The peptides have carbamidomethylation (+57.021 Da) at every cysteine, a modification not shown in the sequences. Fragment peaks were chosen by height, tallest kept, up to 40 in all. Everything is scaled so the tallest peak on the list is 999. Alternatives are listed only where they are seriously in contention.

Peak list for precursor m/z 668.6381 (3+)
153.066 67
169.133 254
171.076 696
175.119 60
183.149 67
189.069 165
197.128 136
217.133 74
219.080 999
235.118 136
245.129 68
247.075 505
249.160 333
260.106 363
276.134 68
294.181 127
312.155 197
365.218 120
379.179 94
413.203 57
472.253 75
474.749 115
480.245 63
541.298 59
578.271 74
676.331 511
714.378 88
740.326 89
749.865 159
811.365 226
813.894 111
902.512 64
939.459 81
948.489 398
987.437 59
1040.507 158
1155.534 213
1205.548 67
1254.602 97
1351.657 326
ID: DMMGAFPVDTKAMEDAFK
Reliability: 0.99
Also possible: nothing close
Mods: none
Chemical formula: C87H134N20O28S3
Explained intensity: 70%
Source protein: Phasin, PhaP (phaP, Q5LTW7)
Observed mass: 2002.892 Da
Labelled peaks:
219.080 → a2
676.331 → y12(2+)
247.075 → b2
260.106 → int. MGA
1351.657 → y12
169.133 → int. PV-CO
811.365 → y7
1155.534 → y10
312.155 → int. PVD
189.069 → int. MG
749.865 → y13(2+)
1040.507 → y9
197.128 → int. PV
294.181 → y2
365.218 → y3
813.894 → y15(2+)
1254.602 → y11
740.326 → y6
939.459 → y8
578.271 → y10(2+)
217.133 → int. FP-CO
276.134 → int. GAF
245.129 → int. FP
480.245 → y4
541.298 → int. PVDTK
413.203 → int. PVDT

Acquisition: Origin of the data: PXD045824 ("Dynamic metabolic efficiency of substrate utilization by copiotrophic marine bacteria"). The study covers Alteromonas macleodii and Ruegeria pomeroyi DSS-3. The sample: strain: DSS-3; material: cells; medium: glucose + acetate. Protease: trypsin. Recorded on Orbitrap Fusion.